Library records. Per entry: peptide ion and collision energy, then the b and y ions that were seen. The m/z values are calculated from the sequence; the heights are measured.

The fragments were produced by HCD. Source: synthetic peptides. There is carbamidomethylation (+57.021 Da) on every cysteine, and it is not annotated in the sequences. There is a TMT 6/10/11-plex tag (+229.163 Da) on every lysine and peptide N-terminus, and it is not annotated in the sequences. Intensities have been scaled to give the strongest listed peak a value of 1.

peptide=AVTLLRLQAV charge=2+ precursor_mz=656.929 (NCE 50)
mz 118.086 intens 0.210 <y1>
mz 189.123 intens 0.070 <y2>
mz 301.207 intens 1.000 <b1>
mz 400.276 intens 0.620 <b2>
mz 442.300 intens 0.080 <b6++>
mz 457.295 intens 0.170 <y8++>
mz 501.323 intens 0.990 <b3>
mz 614.407 intens 0.620 <b4>
mz 727.492 intens 0.170 <b5>
mz 812.535 intens 0.020 <y7>
mz 913.583 intens 0.060 <y8>
mz 1012.651 intens 0.030 <y9>

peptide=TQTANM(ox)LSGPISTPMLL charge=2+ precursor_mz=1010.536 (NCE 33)
mz 245.186 intens 0.260 <y2>
mz 331.218 intens 0.060 <b1>
mz 376.226 intens 0.070 <y3>
mz 459.276 intens 0.090 <b2>
mz 473.279 intens 1.000 <y4>
mz 560.324 intens 0.130 <b3>
mz 574.327 intens 0.090 <y5>
mz 631.361 intens 0.200 <b4>
mz 745.404 intens 0.280 <b5>
mz 892.440 intens 0.340 <b6>
mz 1005.524 intens 0.430 <b7>
mz 1092.556 intens 0.500 <b8>
mz 1149.577 intens 0.660 <b9>
mz 1359.714 intens 0.290 <b11>
mz 1446.746 intens 0.090 <b12>
mz 1547.794 intens 0.120 <b13>

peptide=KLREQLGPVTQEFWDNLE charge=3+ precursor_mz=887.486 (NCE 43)
mz 148.060 intens 0.240 <y1>
mz 261.145 intens 0.300 <y2>
mz 294.218 intens 0.060 <b1++>
mz 428.810 intens 0.100 <b3++>
mz 493.332 intens 0.160 <b4++>
mz 557.361 intens 0.240 <b5++>
mz 587.428 intens 0.260 <b1>
mz 613.903 intens 0.250 <b6++>
mz 642.414 intens 1.000 <b7++>
mz 690.940 intens 0.550 <b8++>
mz 700.512 intens 0.070 <b2>
mz 740.474 intens 0.930 <b9++>
mz 790.998 intens 0.820 <b10++>
mz 855.027 intens 0.800 <b11++>
mz 919.549 intens 0.940 <b12++>
mz 985.656 intens 0.060 <b4>
mz 993.083 intens 0.090 <b13++>
mz 1113.714 intens 0.050 <b5>
mz 1143.636 intens 0.060 <b15++>
mz 1226.798 intens 0.050 <b6>
mz 1283.820 intens 0.090 <b7>
mz 1479.941 intens 0.040 <b9>

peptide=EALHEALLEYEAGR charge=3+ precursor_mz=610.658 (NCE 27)
mz 175.119 intens 0.010 <y1>
mz 232.140 intens 0.020 <y2>
mz 303.178 intens 0.060 <y3>
mz 340.700 intens 0.280 <b4++>
mz 405.221 intens 0.570 <b5++>
mz 430.250 intens 0.020 <b2>
mz 432.220 intens 0.070 <y4>
mz 440.740 intens 1.000 <b6++>
mz 497.282 intens 0.630 <b7++>
mz 543.334 intens 0.170 <b3>
mz 553.824 intens 0.170 <b8++>
mz 595.283 intens 0.240 <y5>
mz 618.345 intens 0.240 <b9++>
mz 644.320 intens 0.030 <y11++>
mz 680.393 intens 0.060 <b4>
mz 699.877 intens 0.030 <b10++>
mz 724.326 intens 0.390 <y6>
mz 764.398 intens 0.040 <b11++>
mz 799.917 intens 0.010 <b12++>
mz 809.435 intens 0.020 <b5>
mz 837.410 intens 0.400 <y7>
mz 880.473 intens 0.020 <b6>
mz 950.494 intens 0.200 <y8>
mz 993.557 intens 0.020 <b7>
mz 1021.531 intens 0.180 <y9>
mz 1150.574 intens 0.090 <y10>

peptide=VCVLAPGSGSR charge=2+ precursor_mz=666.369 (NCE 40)
mz 175.119 intens 0.510 <y1>
mz 232.117 intens 0.110 <y5++>
mz 262.151 intens 0.040 <y2>
mz 316.162 intens 0.010 <y7++>
mz 319.172 intens 0.070 <y3>
mz 329.239 intens 0.680 <b1>
mz 406.204 intens 0.060 <y4>
mz 463.226 intens 0.060 <y5>
mz 489.269 intens 0.750 <b2>
mz 502.253 intens 0.010 <y10++>
mz 560.279 intens 0.520 <y6>
mz 588.338 intens 0.820 <b3>
mz 631.316 intens 0.390 <y7>
mz 701.422 intens 1.000 <b4>
mz 744.400 intens 0.440 <y8>
mz 772.459 intens 0.920 <b5>
mz 843.468 intens 0.290 <y9>
mz 869.512 intens 0.010 <b6>
mz 926.533 intens 0.060 <b7>
mz 1003.499 intens 0.930 <y10>
mz 1013.565 intens 0.040 <b8>
mz 1070.587 intens 0.030 <b9>
mz 1157.619 intens 0.150 <b10>

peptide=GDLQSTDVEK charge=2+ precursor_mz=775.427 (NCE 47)
mz 287.192 intens 0.120 <b1>
mz 376.276 intens 0.270 <y1>
mz 402.219 intens 1.000 <b2>
mz 505.318 intens 0.110 <y2>
mz 515.303 intens 0.210 <b3>
mz 604.387 intens 0.110 <y3>
mz 643.361 intens 0.190 <b4>
mz 719.414 intens 0.030 <y4>
mz 730.393 intens 0.050 <b5>
mz 820.461 intens 0.010 <y5>
mz 831.441 intens 0.020 <b6>
mz 907.493 intens 0.020 <y6>
mz 946.468 intens 0.150 <b7>

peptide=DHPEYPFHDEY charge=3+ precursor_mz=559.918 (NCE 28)
mz 182.081 intens 0.060 <y1>
mz 241.632 intens 0.080 <b2++>
mz 290.158 intens 0.030 <b3++>
mz 345.197 intens 0.170 <b1>
mz 354.679 intens 0.480 <b4++>
mz 404.169 intens 0.040 <y6++>
mz 426.151 intens 0.030 <y3>
mz 436.211 intens 0.210 <b5++>
mz 482.256 intens 1.000 <b2>
mz 484.737 intens 0.050 <b6++>
mz 558.272 intens 0.160 <b7++>
mz 563.210 intens 0.120 <y4>
mz 598.748 intens 0.500 <y9++>
mz 626.801 intens 0.060 <b8++>
mz 684.315 intens 0.090 <b9++>
mz 708.351 intens 0.070 <b4>
mz 748.836 intens 0.030 <b10++>
mz 807.331 intens 0.260 <y6>
mz 871.415 intens 0.070 <b5>
mz 970.394 intens 0.200 <y7>
mz 1099.437 intens 0.030 <y8>
mz 1115.536 intens 0.050 <b7>

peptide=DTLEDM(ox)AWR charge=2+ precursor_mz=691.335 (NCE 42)
mz 175.119 intens 0.710 <y1>
mz 345.197 intens 0.430 <b1>
mz 361.198 intens 0.140 <y2>
mz 432.235 intens 0.220 <y3>
mz 446.245 intens 0.370 <b2>
mz 559.329 intens 0.360 <b3>
mz 579.271 intens 0.030 <y4>
mz 688.371 intens 0.330 <b4>
mz 803.398 intens 1.000 <b5>
mz 950.434 intens 0.040 <b6>

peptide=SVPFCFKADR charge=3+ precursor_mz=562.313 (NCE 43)
mz 175.119 intens 0.950 <y1>
mz 290.146 intens 0.040 <y2>
mz 317.202 intens 0.730 <b1>
mz 359.724 intens 0.010 <y4++>
mz 361.183 intens 0.070 <y3>
mz 416.271 intens 1.000 <b2>
mz 433.258 intens 0.030 <y5++>
mz 513.274 intens 0.030 <y6++>
mz 586.808 intens 0.030 <y7++>
mz 635.334 intens 0.470 <y8++>
mz 660.392 intens 0.170 <b4>
mz 662.878 intens 0.050 <b7++>
mz 684.868 intens 0.060 <y9++>
mz 698.397 intens 0.010 <b8++>
mz 718.441 intens 0.020 <y4>
mz 755.910 intens 0.120 <b9++>
mz 820.422 intens 0.060 <b5>
mz 865.509 intens 0.030 <y5>
mz 967.491 intens 0.020 <b6>
mz 1025.540 intens 0.040 <y6>
mz 1172.608 intens 0.030 <y7>
mz 1269.661 intens 0.100 <y8>

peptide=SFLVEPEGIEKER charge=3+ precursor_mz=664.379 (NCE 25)
mz 175.119 intens 0.150 <y1>
mz 317.202 intens 0.040 <b1>
mz 331.213 intens 0.120 <y3++>
mz 464.271 intens 0.040 <b2>
mz 480.787 intens 0.390 <y6++>
mz 577.355 intens 0.080 <b3>
mz 593.835 intens 1.000 <y8++>
mz 676.423 intens 0.080 <b4>
mz 707.891 intens 0.060 <y10++>
mz 764.433 intens 0.060 <y11++>
mz 805.466 intens 0.560 <b5>
mz 837.967 intens 0.090 <y12++>
mz 844.487 intens 0.020 <b11++>
mz 909.008 intens 0.220 <b12++>
mz 960.568 intens 0.020 <y6>
mz 1031.561 intens 0.160 <b7>
mz 1088.583 intens 0.030 <b8>
mz 1089.610 intens 0.030 <y7>
mz 1186.663 intens 0.060 <y8>
mz 1330.709 intens 0.040 <b10>

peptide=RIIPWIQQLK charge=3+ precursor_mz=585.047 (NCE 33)
mz 193.639 intens 0.030 <b1++>
mz 245.184 intens 0.030 <y2++>
mz 250.181 intens 0.010 <b2++>
mz 306.723 intens 0.100 <b3++>
mz 309.213 intens 0.030 <y3++>
mz 355.250 intens 0.180 <b4++>
mz 373.242 intens 0.060 <y4++>
mz 376.276 intens 0.750 <y1>
mz 386.271 intens 0.030 <b1>
mz 429.784 intens 0.020 <y5++>
mz 448.289 intens 0.760 <b5++>
mz 489.360 intens 0.840 <y2>
mz 499.355 intens 0.040 <b2>
mz 504.831 intens 0.870 <b6++>
mz 568.861 intens 1.000 <b7++>
mz 571.350 intens 0.130 <y7++>
mz 612.439 intens 0.210 <b3>
mz 617.418 intens 0.840 <y3>
mz 627.892 intens 0.020 <y8++>
mz 632.890 intens 0.550 <b8++>
mz 689.432 intens 0.150 <b9++>
mz 709.492 intens 0.010 <b4>
mz 745.477 intens 0.770 <y4>
mz 858.561 intens 0.130 <y5>
mz 895.572 intens 0.340 <b5>
mz 1008.656 intens 0.190 <b6>
mz 1044.640 intens 0.020 <y6>
mz 1136.714 intens 0.080 <b7>
mz 1141.693 intens 0.030 <y7>

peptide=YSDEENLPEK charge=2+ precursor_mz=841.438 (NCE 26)
mz 376.276 intens 0.350 <y1>
mz 393.234 intens 0.220 <b1>
mz 480.266 intens 0.080 <b2>
mz 505.318 intens 0.020 <y2>
mz 595.292 intens 0.570 <b3>
mz 602.371 intens 1.000 <y3>
mz 715.455 intens 0.160 <y4>
mz 724.335 intens 0.150 <b4>
mz 829.498 intens 0.180 <y5>
mz 853.378 intens 0.170 <b5>
mz 958.541 intens 0.140 <y6>
mz 967.421 intens 0.330 <b6>
mz 1080.505 intens 0.620 <b7>
mz 1087.583 intens 0.390 <y7>
mz 1202.610 intens 0.060 <y8>
mz 1289.642 intens 0.200 <y9>
mz 1306.600 intens 0.170 <b9>

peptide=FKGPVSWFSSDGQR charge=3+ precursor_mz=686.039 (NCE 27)
mz 175.119 intens 0.130 <y1>
mz 303.178 intens 0.010 <y2>
mz 360.199 intens 1.000 <y3>
mz 367.752 intens 0.070 <b2++>
mz 377.239 intens 0.040 <b1>
mz 396.263 intens 0.090 <b3++>
mz 444.789 intens 0.030 <b4++>
mz 494.323 intens 0.340 <b5++>
mz 537.839 intens 0.220 <b6++>
mz 562.258 intens 0.020 <y5>
mz 630.879 intens 0.280 <b7++>
mz 649.290 intens 0.140 <y6>
mz 704.413 intens 0.250 <b8++>
mz 747.929 intens 0.100 <b9++>
mz 791.445 intens 0.040 <b10++>
mz 796.358 intens 0.090 <y7>
mz 840.439 intens 0.090 <y13++>
mz 848.959 intens 0.870 <b11++>
mz 877.469 intens 0.040 <b12++>
mz 941.499 intens 0.090 <b13++>
mz 982.438 intens 0.040 <y8>
mz 1069.470 intens 0.080 <y9>

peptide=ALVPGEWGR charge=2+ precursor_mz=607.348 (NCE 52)
mz 175.119 intens 0.340 <y1>
mz 232.140 intens 0.080 <y2>
mz 301.207 intens 1.000 <b1>
mz 414.291 intens 0.750 <b2>
mz 418.220 intens 0.180 <y3>
mz 513.360 intens 0.280 <b3>
mz 547.262 intens 0.020 <y4>
mz 604.284 intens 0.030 <y5>
mz 667.434 intens 0.030 <b5>
mz 701.337 intens 0.100 <y6>
mz 800.405 intens 0.010 <y7>